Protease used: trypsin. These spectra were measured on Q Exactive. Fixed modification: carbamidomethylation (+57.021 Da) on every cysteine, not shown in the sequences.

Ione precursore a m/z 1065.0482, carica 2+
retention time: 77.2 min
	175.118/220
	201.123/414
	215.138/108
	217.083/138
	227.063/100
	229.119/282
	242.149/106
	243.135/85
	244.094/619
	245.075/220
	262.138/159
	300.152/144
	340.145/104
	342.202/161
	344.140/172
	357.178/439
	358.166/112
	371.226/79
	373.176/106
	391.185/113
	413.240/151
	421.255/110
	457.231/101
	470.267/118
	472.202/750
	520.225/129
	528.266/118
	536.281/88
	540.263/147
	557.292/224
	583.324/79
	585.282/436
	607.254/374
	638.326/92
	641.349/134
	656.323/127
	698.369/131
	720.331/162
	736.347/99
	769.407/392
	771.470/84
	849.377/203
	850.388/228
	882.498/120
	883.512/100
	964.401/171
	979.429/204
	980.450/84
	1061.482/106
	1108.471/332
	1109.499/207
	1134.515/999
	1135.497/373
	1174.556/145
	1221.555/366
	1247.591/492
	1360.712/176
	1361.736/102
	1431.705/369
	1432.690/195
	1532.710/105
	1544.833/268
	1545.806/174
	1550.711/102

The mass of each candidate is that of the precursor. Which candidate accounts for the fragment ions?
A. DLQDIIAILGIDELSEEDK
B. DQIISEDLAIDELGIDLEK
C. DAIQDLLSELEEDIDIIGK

(A)

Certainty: 99%
Peak assignments: y2 262.138 | y3 391.185 | y4 520.225 | y5 607.254 | y6 720.331 | y7 849.377 | y8 964.401 | y10 1134.515 | y11 1247.591 | y13 1431.705 | y14 1544.833 | b2 229.119 | b3 357.178 | b4 472.202 | b5 585.282 | b6 698.369 | b7 769.407 | b8 882.498 | y3-H2O 373.176 | b3-NH3 340.145 | a2 201.123 | a5 557.292 | int(EL-CO) 215.138 | int(SE) 217.083 | int(LQ) 242.149 | int(EL) 243.135 | int(QD) 244.094 | int(DE) 245.075 | int(DII) 342.202 | int(DIIA) 413.240